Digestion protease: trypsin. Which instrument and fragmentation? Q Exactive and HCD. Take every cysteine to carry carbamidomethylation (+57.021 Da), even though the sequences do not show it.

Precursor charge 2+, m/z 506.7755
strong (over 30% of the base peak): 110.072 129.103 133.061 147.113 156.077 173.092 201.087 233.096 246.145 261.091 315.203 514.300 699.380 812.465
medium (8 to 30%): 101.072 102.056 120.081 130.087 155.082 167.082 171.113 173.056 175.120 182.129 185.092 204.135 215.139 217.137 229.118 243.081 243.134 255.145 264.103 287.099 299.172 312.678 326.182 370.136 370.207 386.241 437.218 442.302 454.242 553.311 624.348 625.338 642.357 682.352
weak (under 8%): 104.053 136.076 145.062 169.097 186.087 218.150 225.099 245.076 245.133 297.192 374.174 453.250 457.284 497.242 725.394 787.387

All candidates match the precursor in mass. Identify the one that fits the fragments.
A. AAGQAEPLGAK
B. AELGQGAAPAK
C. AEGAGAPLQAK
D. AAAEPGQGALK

Choose B, AELGQGAAPAK. The number of matched b and y ions is 2 for A, 9 for B, 4 for C and 2 for D.

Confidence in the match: 99%
Fragment annotation: immonium Q (101.072); immonium E (102.056); y_1-H2O (129.103); y_1-NH3 (130.087); y_1 (147.113); int(AP) (169.097); int(LG) (171.113); a_2 (173.092); int(GQ) (186.087); b_2 (201.087); int(EL-CO) (215.139); y_2 (218.150); int(EL) (243.134); y_3-H2O (297.192); int(LGQ) (299.172); y_3 (315.203); y_4 (386.241); y_6 (514.300); y_7 (642.357); y_8-NH3 (682.352); y_8 (699.380); y_9 (812.465)